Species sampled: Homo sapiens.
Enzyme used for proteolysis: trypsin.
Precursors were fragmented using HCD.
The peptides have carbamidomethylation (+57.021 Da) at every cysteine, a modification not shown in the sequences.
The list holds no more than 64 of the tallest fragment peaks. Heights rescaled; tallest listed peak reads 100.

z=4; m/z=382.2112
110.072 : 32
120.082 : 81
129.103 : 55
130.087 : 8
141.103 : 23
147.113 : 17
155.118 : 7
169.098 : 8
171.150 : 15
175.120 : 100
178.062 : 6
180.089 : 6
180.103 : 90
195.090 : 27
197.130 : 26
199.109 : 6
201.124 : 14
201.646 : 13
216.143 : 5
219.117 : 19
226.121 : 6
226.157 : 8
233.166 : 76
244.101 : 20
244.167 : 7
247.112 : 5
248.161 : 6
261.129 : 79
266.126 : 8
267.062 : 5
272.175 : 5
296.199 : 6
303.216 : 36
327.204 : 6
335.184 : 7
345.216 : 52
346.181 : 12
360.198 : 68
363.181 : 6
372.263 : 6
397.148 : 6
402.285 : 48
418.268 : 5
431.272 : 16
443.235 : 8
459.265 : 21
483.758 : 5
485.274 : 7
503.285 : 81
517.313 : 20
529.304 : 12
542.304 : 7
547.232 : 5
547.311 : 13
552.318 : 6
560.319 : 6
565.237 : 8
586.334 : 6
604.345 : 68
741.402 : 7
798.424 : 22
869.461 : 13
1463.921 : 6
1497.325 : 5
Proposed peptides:
- LM[Oxidation]VVTPAGHSDVKR | 99%
Modified residues: oxidation on M2
Precursor error: +4.9 ppm
Explained intensity: 47%
Protein: General transcription factor IIH subunit 4 (GTF2H4, Q92759)
Organism: Homo sapiens
Annotation:
110.072 imm(H)
175.120 y1
197.130 b2-CH4SO
201.646 y3++
226.121 internal-PAG
261.129 b2
266.126 internal-AGH
296.199 b3-CH4SO
303.216 y2
346.181 internal-M[Oxidation]VV
360.198 b3
363.181 internal-PAGH
397.148 internal-GHSD
402.285 y3
431.272 a4
459.265 b4
483.758 y9++
517.313 y4
542.304 b5-H2O
560.319 b5
565.237 internal-PAGHSD
586.334 y5-H2O
604.345 y5
741.402 y6
798.424 y7
869.461 y8